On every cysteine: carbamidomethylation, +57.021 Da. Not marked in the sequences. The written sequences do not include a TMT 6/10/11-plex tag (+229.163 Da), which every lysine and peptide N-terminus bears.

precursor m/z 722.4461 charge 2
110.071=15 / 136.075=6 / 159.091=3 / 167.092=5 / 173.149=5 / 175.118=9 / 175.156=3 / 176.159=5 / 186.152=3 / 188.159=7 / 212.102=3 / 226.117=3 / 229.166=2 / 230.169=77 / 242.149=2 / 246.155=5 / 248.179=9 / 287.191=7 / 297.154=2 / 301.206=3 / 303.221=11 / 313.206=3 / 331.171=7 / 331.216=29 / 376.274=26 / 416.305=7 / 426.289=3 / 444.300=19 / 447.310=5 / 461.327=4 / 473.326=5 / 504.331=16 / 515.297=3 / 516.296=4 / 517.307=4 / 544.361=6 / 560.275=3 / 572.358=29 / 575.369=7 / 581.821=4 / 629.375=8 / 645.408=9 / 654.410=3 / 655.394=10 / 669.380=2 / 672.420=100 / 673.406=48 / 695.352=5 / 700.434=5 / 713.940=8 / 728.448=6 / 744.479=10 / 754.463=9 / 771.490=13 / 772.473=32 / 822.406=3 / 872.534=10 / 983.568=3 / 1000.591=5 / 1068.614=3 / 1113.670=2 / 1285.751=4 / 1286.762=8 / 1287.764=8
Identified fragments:
| m/z | ion |
|---|---|
| 672.42 | y5 |
| 230.17 | whole tag |
| 673.41 | b4 |
| 772.47 | b5 |
| 331.22 | b1 |
| 572.36 | b3 |
| 376.27 | y1 |
| 444.30 | b2 |
| 504.33 | y3 |
| 771.49 | y6 |
| 303.22 | a1 |
| 655.39 | b4-H2O |
| 872.53 | y7 |
| 744.48 | a5 |
| 754.46 | b5-H2O |
| 645.41 | a4 |
| 713.94 | precursor-NH3++ |
| 575.37 | y4 |
| 416.31 | a2 |
| 544.36 | a3 |
| 1000.59 | y8 |
| 447.31 | y2 |
| 1068.61 | b9 |
| 983.57 | y8-NH3 |
| 426.29 | b2-H2O |
| 226.12 | int. PAG |
| 297.15 | int. PAGA |
| 242.15 | int. LQ |
| 1113.67 | y9 |
Best candidate: TLQTVPAGAK (secure, 99%)
PTMs: only the fixed ones
Chemical formula: C59[13C]8H116N14[15N]2O18
Monoisotopic mass: 1442.8863 Da
Intensity explained: 74%
Bond coverage: 9 of 9
Protein: BRCA2-interacting transcriptional repressor EMSY (Emsy, Q8BMB0)
Measured neutral mass: 1442.878 Da

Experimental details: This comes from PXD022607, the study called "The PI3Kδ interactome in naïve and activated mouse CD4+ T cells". Sampled organism(s): Mus musculus. Recorded for this sample: material: CD4+ T cell blasts; extract: streptavidin affinity purification; mixed: p110δ-AviTag vs control pull-down, unstimulated vs TCR-stimulated. Proteins were cut into peptides with trypsin. For these measurements the instrument was Q Exactive Plus and fragmentation was done by HCD.